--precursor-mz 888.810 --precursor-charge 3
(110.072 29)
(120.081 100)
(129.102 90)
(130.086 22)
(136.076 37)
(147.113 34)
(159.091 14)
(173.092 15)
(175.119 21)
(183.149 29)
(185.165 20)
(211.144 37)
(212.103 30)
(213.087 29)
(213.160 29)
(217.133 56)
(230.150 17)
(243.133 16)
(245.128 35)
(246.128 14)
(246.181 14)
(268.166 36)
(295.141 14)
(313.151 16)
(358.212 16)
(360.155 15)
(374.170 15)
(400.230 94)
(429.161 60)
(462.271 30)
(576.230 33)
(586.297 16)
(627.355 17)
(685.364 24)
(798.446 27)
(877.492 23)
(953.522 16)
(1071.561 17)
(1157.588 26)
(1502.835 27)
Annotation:
  110.072 imm(H)
  120.081 imm(F)
  129.102 y_1-H2O
  130.086 y_1-NH3
  147.113 y_1
  217.133 a_2
  245.128 b_2
  246.181 y_2
  358.212 int. PLF
  360.155 b_3
  429.161 int. PDTD
  576.230 b_5
  627.355 y_5
  877.492 y_7
  1502.835 y_13
Candidate peptides:
#1 FPDTDPLFTKPTVSQIHLSFFVK, strong, 90%
Formula: C128H190N28O34
Monoisotopic mass: 2663.3999 Da
Explained intensity: 47%
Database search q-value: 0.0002
Source protein: arginine--tRNA ligase (NCU08195, Q7S3P2)
Protein positions: 193-215
Species: Neurospora crassa
Order not shown by the fragments: F1-P2, T4-D5, P6-K10, P11-I16, H17-L18, S19-F21

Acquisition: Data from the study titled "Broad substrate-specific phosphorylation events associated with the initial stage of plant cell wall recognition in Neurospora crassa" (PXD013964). Sampled organism(s): Neurospora crassa. The protein sample was treated with trypsin for digestion. The instrument used was Q Exactive.